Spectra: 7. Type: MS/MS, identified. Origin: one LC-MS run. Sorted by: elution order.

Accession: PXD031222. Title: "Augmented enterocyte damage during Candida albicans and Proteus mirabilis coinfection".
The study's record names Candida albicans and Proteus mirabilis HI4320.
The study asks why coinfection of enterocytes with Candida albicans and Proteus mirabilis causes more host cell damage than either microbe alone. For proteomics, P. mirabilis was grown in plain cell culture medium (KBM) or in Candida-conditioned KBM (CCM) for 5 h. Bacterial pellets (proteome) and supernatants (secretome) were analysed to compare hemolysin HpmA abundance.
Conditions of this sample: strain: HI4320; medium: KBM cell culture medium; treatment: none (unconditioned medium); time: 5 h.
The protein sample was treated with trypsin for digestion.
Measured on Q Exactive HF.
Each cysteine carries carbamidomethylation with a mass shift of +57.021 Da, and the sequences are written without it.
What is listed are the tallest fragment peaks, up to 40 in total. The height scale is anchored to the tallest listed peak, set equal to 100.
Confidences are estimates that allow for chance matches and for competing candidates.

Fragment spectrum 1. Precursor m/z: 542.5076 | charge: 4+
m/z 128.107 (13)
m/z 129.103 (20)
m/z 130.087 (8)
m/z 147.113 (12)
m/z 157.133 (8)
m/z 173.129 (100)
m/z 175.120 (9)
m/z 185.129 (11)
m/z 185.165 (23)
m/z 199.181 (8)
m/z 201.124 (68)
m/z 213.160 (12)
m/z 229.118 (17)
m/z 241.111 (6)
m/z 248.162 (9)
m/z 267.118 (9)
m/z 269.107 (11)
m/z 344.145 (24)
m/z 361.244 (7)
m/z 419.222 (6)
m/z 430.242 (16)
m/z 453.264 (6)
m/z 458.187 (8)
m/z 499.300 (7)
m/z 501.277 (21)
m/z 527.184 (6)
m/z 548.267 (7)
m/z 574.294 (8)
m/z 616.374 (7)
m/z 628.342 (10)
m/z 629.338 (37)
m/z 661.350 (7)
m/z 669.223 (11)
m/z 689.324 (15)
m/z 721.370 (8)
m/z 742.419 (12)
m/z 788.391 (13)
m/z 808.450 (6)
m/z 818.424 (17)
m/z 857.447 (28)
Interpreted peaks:
129.103,y1-18
130.087,y1-17
147.113,y1
173.129,a2
201.124,b2
248.162,y2
361.244,y3
458.187,internal-PTGSD
669.223,internal-PCCHN
721.370,y7
818.424,y8
Peptide call: SIVLMHPCCHNPTGSDLTK (confidence 90%)
Mods: only the fixed ones; Calculated monoisotopic mass: 2166.0020 Da; Precursor error: -0.3 ppm; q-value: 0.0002
Apparently also in the isolation window: DIDIQAPSAR, 2+, precursor 543.28. Ions: y1 175.120, b2 229.118, b3 344.145, y4 430.242, y5 501.277, y6 629.338, y7 742.419, y8 857.447

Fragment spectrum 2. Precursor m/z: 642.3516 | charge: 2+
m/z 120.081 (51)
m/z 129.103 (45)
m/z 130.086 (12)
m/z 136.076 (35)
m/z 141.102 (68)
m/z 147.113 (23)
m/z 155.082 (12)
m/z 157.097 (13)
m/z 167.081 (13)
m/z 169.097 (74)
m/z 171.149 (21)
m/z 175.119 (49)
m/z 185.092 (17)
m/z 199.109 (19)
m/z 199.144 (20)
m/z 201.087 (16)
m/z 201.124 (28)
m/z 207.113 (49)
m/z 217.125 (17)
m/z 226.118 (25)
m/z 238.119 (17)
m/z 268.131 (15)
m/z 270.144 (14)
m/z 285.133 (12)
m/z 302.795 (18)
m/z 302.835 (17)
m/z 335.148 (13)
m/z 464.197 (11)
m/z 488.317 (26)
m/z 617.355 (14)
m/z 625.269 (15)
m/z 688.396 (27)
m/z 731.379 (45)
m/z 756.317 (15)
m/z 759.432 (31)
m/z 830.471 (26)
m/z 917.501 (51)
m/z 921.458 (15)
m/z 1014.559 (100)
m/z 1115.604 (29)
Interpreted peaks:
141.102,a2
157.097,internal-PS-28
167.081,internal-PS-18
169.097,b2
175.119,y1
185.092,internal-PS
199.109,internal-PT
201.087,internal-AE
201.124,internal-IS
270.144,b3
488.317,y4
617.355,y5
688.396,y6
759.432,y7
830.471,y8
917.501,y9
1014.559,y10
1115.604,y11
Peptide call: APTPSAAAELISR (confidence 99%)
Mods: none; Calculated monoisotopic mass: 1282.6881 Da; Precursor error: +0.4 ppm; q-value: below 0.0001

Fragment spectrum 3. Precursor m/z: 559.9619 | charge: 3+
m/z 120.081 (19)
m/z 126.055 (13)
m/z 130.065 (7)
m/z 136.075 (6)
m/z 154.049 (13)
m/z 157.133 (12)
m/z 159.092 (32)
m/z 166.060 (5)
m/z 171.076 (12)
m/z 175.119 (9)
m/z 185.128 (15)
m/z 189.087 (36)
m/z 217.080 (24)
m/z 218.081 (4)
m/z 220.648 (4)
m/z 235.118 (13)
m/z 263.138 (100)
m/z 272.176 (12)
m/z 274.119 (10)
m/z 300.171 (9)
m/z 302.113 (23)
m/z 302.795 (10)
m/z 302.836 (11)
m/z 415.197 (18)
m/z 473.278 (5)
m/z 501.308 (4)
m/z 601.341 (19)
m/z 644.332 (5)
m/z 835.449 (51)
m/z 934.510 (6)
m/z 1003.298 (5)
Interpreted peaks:
159.092,imm(W)
175.119,y1
189.087,a2
217.080,b2
415.197,internal-LDW
473.278,y4
601.341,y5
835.449,y7
934.510,y8
Peptide call: SELDWLVPHQANLR (confidence 90%)
Mods: none; Calculated monoisotopic mass: 1676.8635 Da; Precursor error: +0.2 ppm; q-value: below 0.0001

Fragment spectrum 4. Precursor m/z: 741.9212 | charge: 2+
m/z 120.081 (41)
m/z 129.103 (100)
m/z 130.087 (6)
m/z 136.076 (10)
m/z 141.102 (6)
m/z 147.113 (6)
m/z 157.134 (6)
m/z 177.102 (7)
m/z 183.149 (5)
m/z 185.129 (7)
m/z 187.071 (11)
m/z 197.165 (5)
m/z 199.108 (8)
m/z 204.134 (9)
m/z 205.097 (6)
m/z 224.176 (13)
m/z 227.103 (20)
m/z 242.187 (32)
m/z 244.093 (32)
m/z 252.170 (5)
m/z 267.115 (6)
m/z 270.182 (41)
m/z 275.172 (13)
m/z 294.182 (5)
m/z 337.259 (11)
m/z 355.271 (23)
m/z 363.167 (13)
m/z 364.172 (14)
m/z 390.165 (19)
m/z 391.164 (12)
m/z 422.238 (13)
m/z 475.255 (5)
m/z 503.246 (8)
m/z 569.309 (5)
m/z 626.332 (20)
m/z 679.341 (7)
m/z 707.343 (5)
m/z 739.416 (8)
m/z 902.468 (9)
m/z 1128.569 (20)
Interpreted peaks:
120.081,imm(F)
129.103,y1-18
130.087,y1-17
136.076,imm(Y)
147.113,y1
177.102,internal-GF-28
199.108,internal-PE-28
204.134,y2
205.097,internal-GF
224.176,b2-18
227.103,internal-PE
242.187,b2
275.172,y3
337.259,b3-18
355.271,b3
390.165,internal-PEY
422.238,y4
569.309,y5
626.332,y6
707.343,internal-PEYLGF
739.416,y7
902.468,y8
1128.569,y10
Peptide call: IKLPEYLGFFAGK (confidence 99%)
Mods: none; Calculated monoisotopic mass: 1481.8282 Da; Precursor error: -0.3 ppm; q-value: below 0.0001

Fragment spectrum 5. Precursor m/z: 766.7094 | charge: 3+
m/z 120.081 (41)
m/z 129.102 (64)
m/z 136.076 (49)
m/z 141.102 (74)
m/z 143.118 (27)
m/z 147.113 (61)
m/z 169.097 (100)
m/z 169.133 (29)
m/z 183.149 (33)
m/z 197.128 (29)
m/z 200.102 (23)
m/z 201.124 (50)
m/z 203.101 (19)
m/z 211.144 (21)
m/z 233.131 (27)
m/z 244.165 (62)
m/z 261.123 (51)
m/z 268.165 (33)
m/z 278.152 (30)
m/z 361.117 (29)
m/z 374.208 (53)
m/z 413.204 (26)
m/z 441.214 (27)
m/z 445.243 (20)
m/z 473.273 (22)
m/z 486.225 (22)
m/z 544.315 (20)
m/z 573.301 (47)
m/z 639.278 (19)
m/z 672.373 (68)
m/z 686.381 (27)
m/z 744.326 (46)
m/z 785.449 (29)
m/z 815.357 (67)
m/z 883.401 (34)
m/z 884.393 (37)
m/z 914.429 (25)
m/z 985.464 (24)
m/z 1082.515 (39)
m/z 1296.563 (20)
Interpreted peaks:
129.102,y1-18
136.076,imm(Y)
141.102,internal-AP-28
147.113,y1
169.097,internal-AP
169.133,a2
197.128,b2
200.102,internal-AQ
261.123,y2-17
268.165,internal-PAV
278.152,y2
361.117,internal-MND
374.208,internal-PYI
441.214,y3
445.243,internal-PYIA
473.273,b4
544.315,b5
573.301,internal-PYIAQ
639.278,y5-18
672.373,b6
686.381,internal-PYIAQI
744.326,y6
785.449,b7
815.357,y7
914.429,y8
985.464,y9
1082.515,y10
Peptide call: VPYIAQIMNDAPAVASTDYMK (confidence 99%)
Mods: none; Calculated monoisotopic mass: 2297.1072 Da; Precursor error: -0.4 ppm; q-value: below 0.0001

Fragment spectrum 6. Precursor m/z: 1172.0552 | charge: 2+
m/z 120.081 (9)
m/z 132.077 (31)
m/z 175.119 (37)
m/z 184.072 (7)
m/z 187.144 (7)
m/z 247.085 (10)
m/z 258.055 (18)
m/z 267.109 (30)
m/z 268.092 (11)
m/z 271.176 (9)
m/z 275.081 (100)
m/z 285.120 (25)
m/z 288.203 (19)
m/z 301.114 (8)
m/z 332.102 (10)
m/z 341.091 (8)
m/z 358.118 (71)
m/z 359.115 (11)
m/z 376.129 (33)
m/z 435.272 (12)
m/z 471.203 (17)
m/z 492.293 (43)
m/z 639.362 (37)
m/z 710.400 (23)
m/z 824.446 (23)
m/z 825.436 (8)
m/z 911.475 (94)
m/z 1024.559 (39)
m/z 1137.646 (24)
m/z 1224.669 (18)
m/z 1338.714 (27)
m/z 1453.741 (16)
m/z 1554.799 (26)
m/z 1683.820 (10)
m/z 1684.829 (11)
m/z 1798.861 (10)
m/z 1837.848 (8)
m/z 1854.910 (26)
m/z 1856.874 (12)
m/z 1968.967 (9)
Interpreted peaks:
120.081,imm(F)
175.119,y1
247.085,a2
258.055,b2-17
271.176,y2-17
275.081,b2
288.203,y2
301.114,internal-GNE
358.118,b3-18
376.129,b3
435.272,y3
471.203,b4-18
492.293,y4
639.362,y5
710.400,y6
824.446,y7
911.475,y8
1024.559,y9
1137.646,y10
1224.669,y11
1338.714,y12
1453.741,y13
1554.799,y14
1683.820,y15
1684.829,y15+i
1854.910,y17
Peptide call: NCTLGNETDNSLISNAFGFLR (confidence 99%)
Mods: only the fixed ones; Calculated monoisotopic mass: 2342.0961 Da; Precursor error: -0.1 ppm; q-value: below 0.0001

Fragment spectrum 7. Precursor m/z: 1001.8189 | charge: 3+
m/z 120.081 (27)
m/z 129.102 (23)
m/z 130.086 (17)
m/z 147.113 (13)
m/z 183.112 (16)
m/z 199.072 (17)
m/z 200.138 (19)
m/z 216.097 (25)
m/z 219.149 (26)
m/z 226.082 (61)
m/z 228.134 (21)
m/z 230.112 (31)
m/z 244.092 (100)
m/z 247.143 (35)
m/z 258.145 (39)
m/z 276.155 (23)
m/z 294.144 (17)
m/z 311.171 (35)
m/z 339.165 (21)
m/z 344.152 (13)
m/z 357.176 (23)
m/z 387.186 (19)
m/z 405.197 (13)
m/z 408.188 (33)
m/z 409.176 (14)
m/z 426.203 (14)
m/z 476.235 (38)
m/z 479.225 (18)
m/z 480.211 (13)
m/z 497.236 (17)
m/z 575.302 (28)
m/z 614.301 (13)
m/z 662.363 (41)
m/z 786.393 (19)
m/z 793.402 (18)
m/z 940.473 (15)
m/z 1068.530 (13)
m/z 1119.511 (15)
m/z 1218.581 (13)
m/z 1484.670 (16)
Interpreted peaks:
129.102,y1-18
130.086,y1-17
147.113,y1
200.138,internal-NI-28
216.097,a2
226.082,b2-18
228.134,internal-NI
244.092,b2
258.145,y2-18
276.155,y2
339.165,b3-18
357.176,b3
387.186,y3-18
405.197,y3
476.235,y4
497.236,b5-18
575.302,y5
1119.511,y10
1218.581,y11
1484.670,y13
Peptide call: ENISAVLNTTEAYLHEVTEQADVAEEK (confidence 90%)
Mods: none; Calculated monoisotopic mass: 3002.4357 Da; Precursor error: -0.3 ppm; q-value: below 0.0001
Apparently also in the isolation window: VFIMDEAEQFMPNYLR, 2+, precursor 1001.97. Ions: b2 247.143, y5 662.363, y6 793.402, y7 940.473, y8 1068.530